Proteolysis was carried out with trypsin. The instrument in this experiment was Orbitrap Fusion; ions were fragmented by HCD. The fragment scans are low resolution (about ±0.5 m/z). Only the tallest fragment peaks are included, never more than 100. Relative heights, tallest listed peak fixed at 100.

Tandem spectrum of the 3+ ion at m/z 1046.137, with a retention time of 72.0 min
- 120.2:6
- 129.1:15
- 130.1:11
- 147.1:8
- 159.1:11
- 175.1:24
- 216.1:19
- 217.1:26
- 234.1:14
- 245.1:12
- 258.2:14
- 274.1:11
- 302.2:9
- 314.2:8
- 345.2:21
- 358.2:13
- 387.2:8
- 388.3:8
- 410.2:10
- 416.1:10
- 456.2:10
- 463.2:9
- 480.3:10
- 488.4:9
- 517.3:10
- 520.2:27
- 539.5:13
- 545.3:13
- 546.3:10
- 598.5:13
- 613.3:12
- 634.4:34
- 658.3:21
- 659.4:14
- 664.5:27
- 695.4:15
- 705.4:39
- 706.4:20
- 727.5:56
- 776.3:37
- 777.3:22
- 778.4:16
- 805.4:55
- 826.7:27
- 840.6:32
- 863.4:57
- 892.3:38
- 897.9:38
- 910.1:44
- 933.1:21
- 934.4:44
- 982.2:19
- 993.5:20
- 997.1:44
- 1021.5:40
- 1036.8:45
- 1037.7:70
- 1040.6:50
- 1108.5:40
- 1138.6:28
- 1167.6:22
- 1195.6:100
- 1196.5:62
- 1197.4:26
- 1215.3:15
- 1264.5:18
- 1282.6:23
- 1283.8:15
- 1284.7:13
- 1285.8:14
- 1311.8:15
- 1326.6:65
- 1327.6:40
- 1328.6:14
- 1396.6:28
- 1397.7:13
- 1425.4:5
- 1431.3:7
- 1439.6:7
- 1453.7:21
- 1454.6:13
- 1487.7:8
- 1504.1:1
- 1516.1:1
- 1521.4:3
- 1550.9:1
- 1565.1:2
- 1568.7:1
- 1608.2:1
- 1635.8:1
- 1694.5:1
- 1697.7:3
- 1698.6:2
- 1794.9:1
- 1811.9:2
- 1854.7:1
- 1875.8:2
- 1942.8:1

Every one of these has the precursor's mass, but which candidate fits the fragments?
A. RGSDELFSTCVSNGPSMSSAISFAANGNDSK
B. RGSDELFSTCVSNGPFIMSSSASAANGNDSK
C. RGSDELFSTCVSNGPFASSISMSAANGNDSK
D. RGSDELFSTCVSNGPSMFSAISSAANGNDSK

The answer is B.

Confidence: 0.99
Ions assigned:
| m/z | ion |
|---|---|
| 120.2 | imm F |
| 129.1 | a1 or y1-H2O |
| 147.1 | y1 |
| 175.1 | y3²⁺ |
| 216.1 | y2-H2O |
| 217.1 | y2-NH3 |
| 234.1 | y2 |
| 388.3 | a4 |
| 416.1 | b4 |
| 463.2 | y4 |
| 517.3 | a5 |
| 520.2 | y5 |
| 545.3 | b5 |
| 598.5 | b11²⁺ or y13²⁺ |
| 634.4 | y6 |
| 658.3 | b6 |
| 705.4 | y7 |
| 706.4 | y7 iso1 |
| 727.5 | b14²⁺ |
| 776.3 | y8 |
| 777.3 | y8 iso1 |
| 805.4 | b7 |
| 840.6 | b16-H2O²⁺ |
| 863.4 | y9 |
| 892.3 | b8 |
| 934.4 | y10 |
| 993.5 | b9 |
| 1021.5 | y11 |
| 1108.5 | y12 |
| 1167.6 | a11 |
| 1195.6 | y13 or b11 |
| 1264.5 | b12-H2O |
| 1282.6 | b12 |
| 1283.8 | b12 iso1 |
| 1326.6 | y14 |
| 1327.6 | y14 iso1 |
| 1396.6 | b13 |
| 1397.7 | b13 iso1 |
| 1439.6 | y15 |
| 1453.7 | b14 |
| 1454.6 | b14 iso1 |
| 1697.7 | b16 |
| 1698.6 | b16 iso1 |
| 1854.7 | y19 |